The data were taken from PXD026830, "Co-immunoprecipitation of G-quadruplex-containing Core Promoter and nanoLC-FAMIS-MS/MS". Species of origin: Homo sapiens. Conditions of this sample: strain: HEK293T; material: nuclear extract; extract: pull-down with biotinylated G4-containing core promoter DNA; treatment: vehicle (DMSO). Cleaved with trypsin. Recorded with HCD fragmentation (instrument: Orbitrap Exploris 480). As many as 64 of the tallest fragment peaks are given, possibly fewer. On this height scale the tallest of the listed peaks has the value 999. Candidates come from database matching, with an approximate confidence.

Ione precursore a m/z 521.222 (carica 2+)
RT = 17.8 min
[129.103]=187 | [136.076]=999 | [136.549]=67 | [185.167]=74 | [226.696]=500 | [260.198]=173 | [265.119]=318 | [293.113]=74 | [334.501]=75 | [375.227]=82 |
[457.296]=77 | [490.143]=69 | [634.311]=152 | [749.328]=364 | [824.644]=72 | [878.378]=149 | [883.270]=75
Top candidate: YEDGSDDLK (firm, 99%)
Mods: none | Chemical formula: C43H64N10O20 | Theoretical neutral mass: 1040.4298 Da | Backbone bonds with an ion: 5 of 8 | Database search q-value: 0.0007 | Protein match: Drebrin (DBN1, Q16643) | Specificity: one end was not made by the enzyme | Residues the ladder does not order: G4-D6, L8-K9
What each peak is: y1-H2O = 129.103, Imm-Y = 136.076, y2 = 260.198, a2 = 265.119, b2 = 293.113, y3 = 375.227, y6 = 634.311, y7 = 749.328, y8 = 878.378